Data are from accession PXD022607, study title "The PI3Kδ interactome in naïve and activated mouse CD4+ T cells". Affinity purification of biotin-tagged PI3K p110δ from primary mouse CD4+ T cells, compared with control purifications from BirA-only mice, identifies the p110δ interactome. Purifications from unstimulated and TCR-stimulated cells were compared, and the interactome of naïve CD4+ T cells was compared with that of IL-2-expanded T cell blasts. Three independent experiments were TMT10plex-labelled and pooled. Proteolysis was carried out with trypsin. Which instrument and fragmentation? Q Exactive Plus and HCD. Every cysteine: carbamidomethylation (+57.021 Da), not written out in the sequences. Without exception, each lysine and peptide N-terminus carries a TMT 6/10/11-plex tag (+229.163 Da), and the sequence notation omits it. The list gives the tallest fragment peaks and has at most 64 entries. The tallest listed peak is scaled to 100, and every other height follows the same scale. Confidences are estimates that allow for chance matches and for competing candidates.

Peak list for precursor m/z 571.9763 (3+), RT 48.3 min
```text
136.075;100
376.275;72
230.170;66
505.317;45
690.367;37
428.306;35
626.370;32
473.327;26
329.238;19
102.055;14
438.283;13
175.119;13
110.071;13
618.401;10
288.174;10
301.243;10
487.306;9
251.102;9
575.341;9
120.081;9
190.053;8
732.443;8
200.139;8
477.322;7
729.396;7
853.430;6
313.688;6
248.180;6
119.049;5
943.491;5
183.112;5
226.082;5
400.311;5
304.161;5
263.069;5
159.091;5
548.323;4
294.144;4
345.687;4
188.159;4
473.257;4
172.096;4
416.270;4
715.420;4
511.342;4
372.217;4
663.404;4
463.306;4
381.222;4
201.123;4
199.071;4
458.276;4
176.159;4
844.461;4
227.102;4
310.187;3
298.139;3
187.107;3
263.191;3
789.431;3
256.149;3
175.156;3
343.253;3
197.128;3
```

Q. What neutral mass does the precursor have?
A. 1712.907 Da, the result of (m/z minus 1.00728) times 3.

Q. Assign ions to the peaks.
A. imm. Y at 136.08, y1 at 376.28, intact tag at 230.17, y2 at 505.32, b4 at 690.37, b2 at 428.31, b4-CH4SO at 626.37, b1 at 329.24, imm. E at 102.06, y3 at 618.40, a1 at 301.24, y2-H2O at 487.31, b3 at 575.34, y4 at 732.44, b5 at 853.43, a2 at 400.31, int. M[Oxidation]D at 263.07, y4-NH3 at 715.42, b3-CH4SO at 511.34, y5-NH3 at 844.46, b5-CH4SO at 789.43

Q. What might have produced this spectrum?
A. {"VVM[Oxidation]DYENLEK": "firm"}

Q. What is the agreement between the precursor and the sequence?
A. Using the theoretical m/z of 571.9760, one obtains an error of +0.6 ppm.

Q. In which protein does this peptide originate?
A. Purine nucleoside phosphorylase (Pnp, P23492), residues 245 to 254 (shared; other genes: 1).

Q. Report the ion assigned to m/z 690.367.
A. Ion: b4. m/z: 690.367. Corresponds to the first 4 residues (VVMD), charge 1+.

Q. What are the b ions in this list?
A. b1, b2, b3, b4 and b5.